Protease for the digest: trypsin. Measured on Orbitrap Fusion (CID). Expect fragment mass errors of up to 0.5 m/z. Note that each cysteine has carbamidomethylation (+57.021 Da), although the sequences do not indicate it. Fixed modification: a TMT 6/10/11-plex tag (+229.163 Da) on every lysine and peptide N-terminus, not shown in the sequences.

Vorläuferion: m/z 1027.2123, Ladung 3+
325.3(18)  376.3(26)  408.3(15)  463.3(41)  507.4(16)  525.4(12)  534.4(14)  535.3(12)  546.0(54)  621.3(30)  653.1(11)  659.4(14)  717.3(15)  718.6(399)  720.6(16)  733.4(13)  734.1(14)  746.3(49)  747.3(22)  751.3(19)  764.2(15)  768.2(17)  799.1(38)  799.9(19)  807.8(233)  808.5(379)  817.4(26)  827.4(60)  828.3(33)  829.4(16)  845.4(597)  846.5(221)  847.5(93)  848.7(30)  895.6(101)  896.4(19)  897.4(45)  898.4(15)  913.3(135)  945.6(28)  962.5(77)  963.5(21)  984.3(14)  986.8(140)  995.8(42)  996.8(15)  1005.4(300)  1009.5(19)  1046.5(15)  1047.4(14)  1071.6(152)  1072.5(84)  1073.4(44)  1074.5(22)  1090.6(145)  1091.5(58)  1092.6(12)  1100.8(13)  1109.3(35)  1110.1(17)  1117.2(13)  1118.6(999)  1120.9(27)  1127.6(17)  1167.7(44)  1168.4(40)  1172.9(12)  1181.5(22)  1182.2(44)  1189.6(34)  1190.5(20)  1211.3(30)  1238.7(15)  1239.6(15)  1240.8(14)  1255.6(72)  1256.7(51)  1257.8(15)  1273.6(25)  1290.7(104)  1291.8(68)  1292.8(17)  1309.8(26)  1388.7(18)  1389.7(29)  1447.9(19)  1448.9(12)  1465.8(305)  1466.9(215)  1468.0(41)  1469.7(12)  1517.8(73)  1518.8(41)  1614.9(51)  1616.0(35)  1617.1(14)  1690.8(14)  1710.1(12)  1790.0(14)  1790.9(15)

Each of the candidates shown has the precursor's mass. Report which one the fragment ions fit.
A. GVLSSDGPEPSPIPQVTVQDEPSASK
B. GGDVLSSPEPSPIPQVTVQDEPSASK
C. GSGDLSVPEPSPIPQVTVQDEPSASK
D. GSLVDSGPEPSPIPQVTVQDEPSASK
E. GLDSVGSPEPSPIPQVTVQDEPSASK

C. Count the b and y ions that match: 25 for A, 25 for B, 29 for C, 26 for D and 27 for E.

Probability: 99%
Assignments:
376.3,y_1
463.3,y_2
546.0,y_8++
621.3,y_4
718.6,y_5
746.3,b_6
747.3,b_6 iso1
799.1,y_13-H2O++
807.8,y_13++
817.4,a_7
827.4,b_7-H2O
828.3,b_7-H2O iso1
845.4,b_7
846.5,b_7 iso1
847.5,y_6
895.6,b_16++
913.3,y_15++
945.6,y_7-NH3
962.5,y_7
963.5,y_7 iso1
986.8,b_18-H2O++
1005.4,y_17++
1071.6,b_9
1072.5,b_9 iso1
1090.6,y_8
1091.5,y_8 iso1
1118.6,y_19++
1167.7,y_20++
1189.6,y_9
1190.5,y_9 iso1
1211.3,y_21++
1255.6,b_11
1256.7,b_11 iso1
1290.7,y_10
1291.8,y_10 iso1
1389.7,y_11
1465.8,b_13
1466.9,b_13 iso1
1517.8,y_12
1518.8,y_12 iso1
1614.9,y_13
1616.0,y_13 iso1
1790.0,b_16
1790.9,b_16 iso1